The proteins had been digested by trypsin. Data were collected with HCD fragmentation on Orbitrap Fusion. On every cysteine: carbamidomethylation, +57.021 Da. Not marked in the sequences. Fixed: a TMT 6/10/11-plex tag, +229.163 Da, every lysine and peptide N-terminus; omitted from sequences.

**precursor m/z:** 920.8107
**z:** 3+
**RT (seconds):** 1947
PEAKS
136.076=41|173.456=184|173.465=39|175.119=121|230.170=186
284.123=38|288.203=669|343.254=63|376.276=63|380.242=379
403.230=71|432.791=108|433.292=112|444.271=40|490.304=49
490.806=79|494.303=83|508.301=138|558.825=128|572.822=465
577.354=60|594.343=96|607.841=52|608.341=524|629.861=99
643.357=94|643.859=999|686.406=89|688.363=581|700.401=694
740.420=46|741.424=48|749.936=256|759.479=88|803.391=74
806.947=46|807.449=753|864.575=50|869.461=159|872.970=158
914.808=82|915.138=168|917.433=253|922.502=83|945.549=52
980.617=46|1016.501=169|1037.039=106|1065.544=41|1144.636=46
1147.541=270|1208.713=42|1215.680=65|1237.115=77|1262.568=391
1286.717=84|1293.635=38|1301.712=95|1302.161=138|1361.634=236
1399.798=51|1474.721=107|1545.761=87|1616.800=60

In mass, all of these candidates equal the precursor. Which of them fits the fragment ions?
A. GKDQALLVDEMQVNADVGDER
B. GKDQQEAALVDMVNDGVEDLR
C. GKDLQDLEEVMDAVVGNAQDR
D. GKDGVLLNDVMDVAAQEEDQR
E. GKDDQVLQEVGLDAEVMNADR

Result: B, GKDQQEAALVDMVNDGVEDLR.

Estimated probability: 0.99
Peak assignments: y1 at 175.119 | whole tag at 230.170 | y2 at 288.203 | b3++ at 380.242 | y3 at 403.230 | b4++ at 444.271 | b5++ at 508.301 | b6++ at 572.822 | b7++ at 608.341 | b8++ at 643.859 | y6 at 688.363 | b9++ at 700.401 | b10-NH3++ at 741.424 | b10++ at 749.936 | b3 at 759.479 | y7 at 803.391 | b11++ at 807.449 | b12++ at 872.970 | parent-H2O+++ at 914.808 | parent-NH3+++ at 915.138 | y8 at 917.433 | b13++ at 922.502 | y9 at 1016.501 | b15++ at 1037.039 | b16++ at 1065.544 | b6 at 1144.636 | y10 at 1147.541 | b7 at 1215.680 | b19++ at 1237.115 | y11 at 1262.568 | b8 at 1286.717 | y12 at 1361.634 | b9 at 1399.798 | y13 at 1474.721 | y14 at 1545.761 | y15 at 1616.800